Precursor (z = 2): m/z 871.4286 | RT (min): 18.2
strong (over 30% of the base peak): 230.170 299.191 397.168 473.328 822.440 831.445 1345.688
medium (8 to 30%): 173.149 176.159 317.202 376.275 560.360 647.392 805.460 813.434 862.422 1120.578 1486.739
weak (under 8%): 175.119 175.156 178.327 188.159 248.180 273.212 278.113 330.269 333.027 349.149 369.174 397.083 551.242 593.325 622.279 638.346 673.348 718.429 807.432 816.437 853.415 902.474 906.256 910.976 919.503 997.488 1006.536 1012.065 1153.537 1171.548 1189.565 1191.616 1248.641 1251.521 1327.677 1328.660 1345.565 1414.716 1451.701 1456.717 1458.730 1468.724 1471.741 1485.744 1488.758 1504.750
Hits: {"[+229.1629]-S[+79.9663]PGANSNSASSPK[+229.1629]": "high"}
Modifications: a TMT 6/10/11-plex tag on the N-terminus, phosphorylation on S1 and a TMT 6/10/11-plex tag on K13; Mass error: -1.3 ppm; Explained intensity: 61%; Bonds covered: 12 of 12; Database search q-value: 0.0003; Protein: Nascent polypeptide-associated complex subunit alpha, muscle-specific form (Naca, P70670); Taxon: Mus musculus; Neutral mass: 1740.843 Da
Fragment assignments: 230.170 (tag ion); 369.174 (a1); 376.275 (y1); 397.168 (b1); 473.328 (y2); 551.242 (b3); 560.360 (y3); 622.279 (b4); 638.346 (b5-H3PO4); 647.392 (y4); 673.348 (y12^2+); 718.429 (y5); 805.460 (y6); 822.440 (prec-H3PO4^2+); 862.422 (prec-H2O^2+); 902.474 (y7-NH3); 919.503 (y7); 997.488 (b9-H3PO4); 1006.536 (y8); 1120.578 (y9); 1171.548 (b11-H3PO4); 1191.616 (y10); 1248.641 (y11); 1251.521 (b11-H2O); 1327.677 (y12-H2O); 1328.660 (y12-NH3); 1345.688 (y12)

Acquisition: Species: Mus musculus. The proteins were cleaved with trypsin. Tandem mass spectra were obtained on Orbitrap Fusion Lumos.